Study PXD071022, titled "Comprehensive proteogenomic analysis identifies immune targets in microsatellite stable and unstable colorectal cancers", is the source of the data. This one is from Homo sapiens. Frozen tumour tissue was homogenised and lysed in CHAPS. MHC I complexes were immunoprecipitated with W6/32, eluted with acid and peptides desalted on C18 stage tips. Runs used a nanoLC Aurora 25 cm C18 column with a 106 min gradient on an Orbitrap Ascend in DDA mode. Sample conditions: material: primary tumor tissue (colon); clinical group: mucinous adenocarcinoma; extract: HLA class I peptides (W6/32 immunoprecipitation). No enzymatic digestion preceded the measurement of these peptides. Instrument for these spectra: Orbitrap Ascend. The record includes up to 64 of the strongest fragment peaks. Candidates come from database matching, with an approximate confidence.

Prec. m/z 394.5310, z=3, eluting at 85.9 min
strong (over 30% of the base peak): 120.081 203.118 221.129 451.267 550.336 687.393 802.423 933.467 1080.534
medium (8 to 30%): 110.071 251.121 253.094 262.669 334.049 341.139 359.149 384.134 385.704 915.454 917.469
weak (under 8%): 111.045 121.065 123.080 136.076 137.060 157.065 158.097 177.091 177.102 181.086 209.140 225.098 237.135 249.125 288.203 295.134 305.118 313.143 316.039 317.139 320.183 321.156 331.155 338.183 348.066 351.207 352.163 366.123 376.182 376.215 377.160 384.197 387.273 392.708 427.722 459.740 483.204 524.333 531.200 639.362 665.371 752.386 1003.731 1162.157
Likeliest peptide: TFMDHVLRY 0.99
PTMs: none
Molecular formula: C54H80N14O14S
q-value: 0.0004
Taxon: Homo sapiens
Observed mass: 1180.571 Da
Ion assignments: Imm-H 110.071, Imm-F 120.081, Imm-Y 136.076, internal HV-CO 209.140, a2 221.129, internal DH-CO 225.098, internal HV 237.135, b2 249.125, internal DH 253.094, y2-NH3 321.156, y2 338.183, internal DHV 352.163, internal MDH 384.134, y6-H2O++ 392.708, y3 451.267, internal MDHV 483.204, internal FMDH 531.200, y4 550.336, y5 687.393, y6 802.423, y7-H2O 915.454, y7 933.467, y8 1080.534